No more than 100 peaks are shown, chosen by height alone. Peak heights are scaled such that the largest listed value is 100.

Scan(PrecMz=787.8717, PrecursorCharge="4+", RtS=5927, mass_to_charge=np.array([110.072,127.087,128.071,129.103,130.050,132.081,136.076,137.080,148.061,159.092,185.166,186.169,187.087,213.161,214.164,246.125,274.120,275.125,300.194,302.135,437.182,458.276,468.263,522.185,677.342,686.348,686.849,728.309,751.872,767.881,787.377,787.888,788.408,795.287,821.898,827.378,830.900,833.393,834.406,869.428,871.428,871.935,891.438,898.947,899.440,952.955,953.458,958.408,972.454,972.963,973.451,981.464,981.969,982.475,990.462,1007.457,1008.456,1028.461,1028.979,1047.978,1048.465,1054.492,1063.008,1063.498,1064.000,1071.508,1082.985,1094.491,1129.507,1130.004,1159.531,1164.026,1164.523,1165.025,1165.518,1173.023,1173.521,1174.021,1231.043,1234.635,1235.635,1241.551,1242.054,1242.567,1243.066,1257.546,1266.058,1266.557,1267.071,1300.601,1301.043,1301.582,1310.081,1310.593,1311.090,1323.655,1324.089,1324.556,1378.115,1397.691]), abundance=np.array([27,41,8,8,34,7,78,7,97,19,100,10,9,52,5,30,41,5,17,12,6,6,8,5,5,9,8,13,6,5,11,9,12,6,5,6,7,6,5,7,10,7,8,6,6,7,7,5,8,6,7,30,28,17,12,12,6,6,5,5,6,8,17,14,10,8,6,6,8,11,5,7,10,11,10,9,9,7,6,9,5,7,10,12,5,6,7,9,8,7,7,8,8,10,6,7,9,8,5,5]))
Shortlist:
#1 LVSWYDNEYGYSNRVVDLMVHMASK[+43.0058]E, 40%
#2 anything else, 60%
Measured neutral mass: 3147.458 Da
Peaks accounted for:
immonium H: 110.072
y1-H2O: 130.050
immonium Y: 136.076
immonium Y 13C: 137.080
y1: 148.061
immonium W: 159.092
a2: 185.166
a2 13C: 186.169
b2: 213.161
b2 13C: 214.164
int(SW-CO): 246.125
int(SW): 274.120
int(SW) 13C: 275.125
b3: 300.194
y2-NH3: 302.135
int(SWY): 437.182
b4-H2O: 468.263
int(YDNE): 522.185
y6-NH3: 728.309
y7-NH3: 827.378
y15-NH3 2+: 871.428
y15-NH3 2+ 13C: 871.935
y16-NH3 2+: 952.955
y16-NH3 2+ 13C: 953.458
y8-NH3: 958.408
y17-NH3 2+: 981.464
y17-NH3 2+ 13C: 981.969
y17-NH3 2+ 13C2: 982.475
b8: 1007.457
b8 13C: 1008.456
y18-NH3 2+: 1063.008
y18 2+: 1071.508

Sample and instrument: Organisms in this study: Anolis carolinensis and Pogona vitticeps. Sample conditions: material: back skin. For digestion, trypsin was used. Recorded with HCD fragmentation (instrument: Orbitrap Exploris 480).